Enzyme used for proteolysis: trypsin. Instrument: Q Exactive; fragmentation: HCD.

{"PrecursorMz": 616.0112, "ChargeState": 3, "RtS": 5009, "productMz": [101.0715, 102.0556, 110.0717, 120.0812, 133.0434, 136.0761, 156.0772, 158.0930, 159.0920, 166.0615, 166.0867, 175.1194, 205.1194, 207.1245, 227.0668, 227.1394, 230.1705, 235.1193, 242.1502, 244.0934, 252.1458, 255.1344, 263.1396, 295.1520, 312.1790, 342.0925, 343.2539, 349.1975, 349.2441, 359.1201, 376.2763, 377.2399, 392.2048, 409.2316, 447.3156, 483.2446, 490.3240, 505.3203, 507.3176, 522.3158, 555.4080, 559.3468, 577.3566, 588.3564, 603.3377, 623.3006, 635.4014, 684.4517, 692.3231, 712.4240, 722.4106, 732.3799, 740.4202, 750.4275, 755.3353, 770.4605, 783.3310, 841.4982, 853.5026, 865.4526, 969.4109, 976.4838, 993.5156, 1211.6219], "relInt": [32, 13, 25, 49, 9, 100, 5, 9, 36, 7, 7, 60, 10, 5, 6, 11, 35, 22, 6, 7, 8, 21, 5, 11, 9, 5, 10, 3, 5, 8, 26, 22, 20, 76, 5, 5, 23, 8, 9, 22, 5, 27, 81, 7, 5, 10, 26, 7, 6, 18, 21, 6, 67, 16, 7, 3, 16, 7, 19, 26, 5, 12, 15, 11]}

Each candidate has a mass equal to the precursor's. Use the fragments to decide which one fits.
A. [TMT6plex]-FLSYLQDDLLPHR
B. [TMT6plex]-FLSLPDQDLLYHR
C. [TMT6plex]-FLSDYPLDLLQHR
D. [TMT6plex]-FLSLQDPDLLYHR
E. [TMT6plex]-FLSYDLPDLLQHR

A - [TMT6plex]-FLSYLQDDLLPHR.

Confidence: 99%
Peak identities: 136.0761 (Y immonium), 577.3566 (b3), 409.2316 (y3), 740.4202 (b4), 175.1194 (y1), 120.0812 (F immonium), 230.1705 (cleaved tag), 101.0715 (Q immonium), 559.3468 (b3-H2O), 635.4014 (y5), 865.4526 (y7), 110.0717 (H immonium), 490.3240 (b2), 522.3158 (y4), 235.1193 (int PH), 377.2399 (b1), 722.4106 (b4-H2O), 392.2048 (y3-NH3), 853.5026 (b5), 712.4240 (a4), 750.4275 (y6), 993.5156 (y8), 976.4838 (y8-NH3), 295.1520 (y2-NH3), 1211.6219 (b8), 205.1194 (y3++), 158.0930 (y1-NH3), 312.1790 (y2), 359.1201 (int QDD), 244.0934 (int QD), 242.1502 (int LQ), 349.2441 (a1), 207.1245 (int PH-CO)